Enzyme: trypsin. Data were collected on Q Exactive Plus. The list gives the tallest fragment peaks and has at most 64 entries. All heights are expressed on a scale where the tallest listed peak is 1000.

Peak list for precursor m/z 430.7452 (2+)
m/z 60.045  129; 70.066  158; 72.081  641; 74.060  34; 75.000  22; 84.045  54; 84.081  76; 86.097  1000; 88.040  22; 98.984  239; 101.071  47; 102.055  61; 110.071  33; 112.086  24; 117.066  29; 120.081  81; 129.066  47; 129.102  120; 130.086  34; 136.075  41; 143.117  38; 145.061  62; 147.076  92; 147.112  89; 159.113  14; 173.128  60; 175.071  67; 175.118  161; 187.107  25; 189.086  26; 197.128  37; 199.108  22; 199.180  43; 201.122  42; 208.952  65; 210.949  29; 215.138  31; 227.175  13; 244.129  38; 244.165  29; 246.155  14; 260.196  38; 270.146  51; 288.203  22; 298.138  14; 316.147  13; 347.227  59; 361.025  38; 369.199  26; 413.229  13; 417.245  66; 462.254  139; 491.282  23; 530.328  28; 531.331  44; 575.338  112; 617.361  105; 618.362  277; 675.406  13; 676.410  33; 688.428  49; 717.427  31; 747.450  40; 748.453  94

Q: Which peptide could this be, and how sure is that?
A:
#1 SGVSILER	fairly confident, 95%

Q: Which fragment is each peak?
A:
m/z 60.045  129 a(1); 70.066  158 unassigned; 72.081  641 immonium V; 74.060  34 unassigned; 75.000  22 unassigned; 84.045  54 immonium E-H2O; 84.081  76 unassigned; 86.097  1000 immonium L/I; 88.040  22 unassigned; 98.984  239 unassigned; 101.071  47 unassigned; 102.055  61 immonium E; 110.071  33 unassigned; 112.086  24 immonium R-NH3; 117.066  29 a(2); 120.081  81 unassigned; 129.066  47 unassigned; 129.102  120 unassigned; 130.086  34 unassigned; 136.075  41 unassigned; 143.117  38 unassigned; 145.061  62 b(2); 147.076  92 unassigned; 147.112  89 unassigned; 159.113  14 int VS-CO; 173.128  60 int SI-CO; 175.071  67 unassigned; 175.118  161 y(1); 187.107  25 int VS; 189.086  26 unassigned; 197.128  37 unassigned; 199.108  22 unassigned; 199.180  43 int IL-CO; 201.122  42 int SI; 208.952  65 unassigned; 210.949  29 unassigned; 215.138  31 unassigned; 227.175  13 int IL; 244.129  38 b(3); 244.165  29 unassigned; 246.155  14 unassigned; 260.196  38 unassigned; 270.146  51 unassigned; 288.203  22 unassigned; 298.138  14 unassigned; 316.147  13 unassigned; 347.227  59 unassigned; 361.025  38 unassigned; 369.199  26 unassigned; 413.229  13 unassigned; 417.245  66 y(3); 462.254  139 unassigned; 491.282  23 unassigned; 530.328  28 y(4); 531.331  44 unassigned; 575.338  112 unassigned; 617.361  105 y(5); 618.362  277 unassigned; 675.406  13 unassigned; 676.410  33 unassigned; 688.428  49 unassigned; 717.427  31 unassigned; 747.450  40 unassigned; 748.453  94 unassigned

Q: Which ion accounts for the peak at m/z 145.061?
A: The peak at m/z 145.061 is the ion b(2), which here means the first 2 residues (SG), charge 1+.

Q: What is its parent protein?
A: DnaJ homolog subfamily C member 16 (Dnajc16, Q80TN4), residues 443 to 450.

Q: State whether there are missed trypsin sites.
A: Missed cleavages: none.

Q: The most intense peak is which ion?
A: The ion immonium L/I gives the peak at m/z 86.097; it corresponds to the immonium ion of leucine or isoleucine.